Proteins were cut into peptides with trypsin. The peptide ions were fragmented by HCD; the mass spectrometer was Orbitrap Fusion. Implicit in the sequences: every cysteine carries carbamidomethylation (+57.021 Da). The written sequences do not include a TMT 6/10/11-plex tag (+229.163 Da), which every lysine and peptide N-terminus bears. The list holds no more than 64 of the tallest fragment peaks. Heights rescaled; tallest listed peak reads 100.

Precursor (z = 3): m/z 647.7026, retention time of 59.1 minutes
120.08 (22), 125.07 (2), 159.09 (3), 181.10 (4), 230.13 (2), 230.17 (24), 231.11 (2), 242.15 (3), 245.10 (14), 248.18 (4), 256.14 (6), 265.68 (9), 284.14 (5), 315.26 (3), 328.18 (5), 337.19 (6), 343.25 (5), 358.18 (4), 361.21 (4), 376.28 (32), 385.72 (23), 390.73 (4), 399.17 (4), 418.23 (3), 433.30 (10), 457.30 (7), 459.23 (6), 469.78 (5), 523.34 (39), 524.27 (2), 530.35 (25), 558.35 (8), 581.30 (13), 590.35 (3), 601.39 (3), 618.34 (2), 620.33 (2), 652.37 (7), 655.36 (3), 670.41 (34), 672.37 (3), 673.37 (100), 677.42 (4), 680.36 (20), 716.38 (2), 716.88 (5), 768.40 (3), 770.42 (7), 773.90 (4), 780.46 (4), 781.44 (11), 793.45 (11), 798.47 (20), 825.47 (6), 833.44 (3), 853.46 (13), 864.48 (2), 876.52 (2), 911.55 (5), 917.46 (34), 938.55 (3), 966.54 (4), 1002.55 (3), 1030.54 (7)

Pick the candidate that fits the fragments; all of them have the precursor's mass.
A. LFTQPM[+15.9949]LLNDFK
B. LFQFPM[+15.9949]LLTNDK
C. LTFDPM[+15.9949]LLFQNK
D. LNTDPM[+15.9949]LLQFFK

D

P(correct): 99%
Assignments: 120.08 imm(F) | 230.17 tag ion | 242.15 internal LQ | 245.10 internal PM[+15.9949] | 315.26 a1 | 343.25 b1 | 358.18 internal PM[+15.9949]L | 376.28 y1 | 457.30 b2 | 523.34 y2 | 530.35 a3 | 558.35 b3 | 655.36 b4-H2O | 670.41 y3 | 673.37 b4 | 770.42 b5 | 780.46 y4-H2O | 781.44 y4-NH3 | 798.47 y4 | 853.46 b6-CH4SO | 911.55 y5 | 917.46 b6 | 966.54 b7-CH4SO | 1002.55 a7 | 1030.54 b7